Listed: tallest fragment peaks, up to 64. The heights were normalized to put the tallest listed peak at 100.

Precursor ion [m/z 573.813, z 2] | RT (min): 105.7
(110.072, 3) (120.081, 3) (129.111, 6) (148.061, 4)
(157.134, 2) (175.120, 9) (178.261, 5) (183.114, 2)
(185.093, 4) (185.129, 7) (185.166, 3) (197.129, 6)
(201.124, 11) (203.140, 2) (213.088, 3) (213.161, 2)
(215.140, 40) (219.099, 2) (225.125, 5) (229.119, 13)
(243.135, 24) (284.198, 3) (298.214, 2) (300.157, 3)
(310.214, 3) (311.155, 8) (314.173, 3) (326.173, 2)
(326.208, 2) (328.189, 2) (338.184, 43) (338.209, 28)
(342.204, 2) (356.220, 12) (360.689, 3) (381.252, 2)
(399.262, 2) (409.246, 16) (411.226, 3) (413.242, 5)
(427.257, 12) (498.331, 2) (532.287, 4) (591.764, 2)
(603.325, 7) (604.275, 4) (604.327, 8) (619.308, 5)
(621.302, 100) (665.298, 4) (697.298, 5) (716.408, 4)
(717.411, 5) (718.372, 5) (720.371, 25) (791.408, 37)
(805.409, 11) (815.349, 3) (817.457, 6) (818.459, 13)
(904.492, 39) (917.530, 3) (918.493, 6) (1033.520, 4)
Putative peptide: EILAVPADYR (99%)
Mods: none
Chemical formula: C52H83N13O16
Matched intensity: 70%
Backbone bonds with an ion: 6 of 9
Precursor neutral mass: 1145.611 Da
Order not shown by the fragments: E1-I2, P6-D8
Assignments:
(110.072, 3)[n/a] (120.081, 3)[n/a] (129.111, 6)[n/a] (148.061, 4)[n/a]
(157.134, 2)[int LA-28] (175.120, 9)[y1] (178.261, 5)[n/a] (183.114, 2)[n/a]
(185.093, 4)[n/a] (185.129, 7)[int LA] (185.166, 3)[n/a] (197.129, 6)[int VP]
(201.124, 11)[n/a] (203.140, 2)[n/a] (213.088, 3)[n/a] (213.161, 2)[n/a]
(215.140, 40)[a2] (219.099, 2)[n/a] (225.125, 5)[b2-18] (229.119, 13)[n/a]
(243.135, 24)[b2] (284.198, 3)[int LAV] (298.214, 2)[int ILA] (300.157, 3)[n/a]
(310.214, 3)[n/a] (311.155, 8)[y5^2] (314.173, 3)[n/a] (326.173, 2)[n/a]
(326.208, 2)[n/a] (328.189, 2)[n/a] (338.184, 43)[y2] (338.209, 28)[b3-18]
(342.204, 2)[n/a] (356.220, 12)[b3] (360.689, 3)[y6^2] (381.252, 2)[int LAVP]
(399.262, 2)[a4] (409.246, 16)[b4-18] (411.226, 3)[n/a] (413.242, 5)[n/a]
(427.257, 12)[b4] (498.331, 2)[n/a] (532.287, 4)[n/a] (591.764, 2)[n/a]
(603.325, 7)[n/a] (604.275, 4)[y5-17] (604.327, 8)[n/a] (619.308, 5)[n/a]
(621.302, 100)[y5] (665.298, 4)[n/a] (697.298, 5)[n/a] (716.408, 4)[n/a]
(717.411, 5)[n/a] (718.372, 5)[n/a] (720.371, 25)[y6] (791.408, 37)[y7]
(805.409, 11)[n/a] (815.349, 3)[n/a] (817.457, 6)[n/a] (818.459, 13)[n/a]
(904.492, 39)[y8] (917.530, 3)[n/a] (918.493, 6)[n/a] (1033.520, 4)[n/a]

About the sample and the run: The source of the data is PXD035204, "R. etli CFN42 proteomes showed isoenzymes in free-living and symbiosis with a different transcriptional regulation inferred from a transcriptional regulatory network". This one is from Rhizobium etli CFN 42. Sample conditions: strain: CFN42; material: bacteroids from root nodules; setting: symbiosis with Phaseolus vulgaris; time: 18 days post-inoculation. Peptides were produced with trypsin as the protease. The measurements used LTQ as the mass spectrometer and HCD for fragmentation.